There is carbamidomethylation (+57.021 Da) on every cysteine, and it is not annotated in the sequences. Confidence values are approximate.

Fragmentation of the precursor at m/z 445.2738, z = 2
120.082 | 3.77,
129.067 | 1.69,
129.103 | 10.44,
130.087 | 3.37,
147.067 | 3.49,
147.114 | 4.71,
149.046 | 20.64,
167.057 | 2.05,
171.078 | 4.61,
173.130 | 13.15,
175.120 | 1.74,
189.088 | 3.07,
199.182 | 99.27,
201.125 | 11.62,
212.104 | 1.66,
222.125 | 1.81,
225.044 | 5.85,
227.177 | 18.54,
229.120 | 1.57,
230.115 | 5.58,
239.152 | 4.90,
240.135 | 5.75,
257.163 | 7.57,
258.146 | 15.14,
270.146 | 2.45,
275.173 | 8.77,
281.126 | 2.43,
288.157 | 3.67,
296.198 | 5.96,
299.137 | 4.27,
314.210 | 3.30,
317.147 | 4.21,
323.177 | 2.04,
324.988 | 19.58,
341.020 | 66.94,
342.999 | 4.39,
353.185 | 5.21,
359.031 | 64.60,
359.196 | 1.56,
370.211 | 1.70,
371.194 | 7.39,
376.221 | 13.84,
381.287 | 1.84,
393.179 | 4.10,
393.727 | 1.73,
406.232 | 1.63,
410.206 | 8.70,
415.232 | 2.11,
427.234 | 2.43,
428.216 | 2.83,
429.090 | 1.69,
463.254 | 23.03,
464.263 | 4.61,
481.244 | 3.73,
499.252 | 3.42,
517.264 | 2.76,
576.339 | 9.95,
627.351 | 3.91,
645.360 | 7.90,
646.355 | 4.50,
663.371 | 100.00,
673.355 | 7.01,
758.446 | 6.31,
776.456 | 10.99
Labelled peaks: y1 at 147.114 | y2 at 275.173 | y3 at 376.221 | y4 at 463.254 | y5 at 576.339 | y6 at 663.371 | y7 at 776.456 | b2 at 227.177 | b3 at 314.210 | y1-H2O at 129.103 | y1-NH3 at 130.087 | y2-H2O at 257.163 | y2-NH3 at 258.146 | y3-NH3 at 359.196 | y6-H2O at 645.360 | y7-H2O at 758.446 | b3-H2O at 296.198 | a2 at 199.182 | internal ST-H2O at 171.078 | internal LS-CO at 173.130 | internal ST at 189.088 | internal LS at 201.125 | internal TQ-H2O at 212.104 | internal TQ at 230.115 | internal SLS-H2O at 270.146 | internal SLS at 288.157 | internal STQ-H2O at 299.137 | internal STQ at 317.147
ID: LLSLSTQK [0.99]
Mods: none | Theoretical neutral mass: 888.5280 Da | Error: +5.6 ppm | Intensity explained: 59% | Cleavages seen: 7 of 7 | Protein: Rhotekin-2 (RTKN2, Q8IZC4) | Observed mass: 888.533 Da | Residues whose order the peaks leave open: none

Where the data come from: This one is from Homo sapiens. Enzyme: trypsin. Fragment ions were generated by HCD.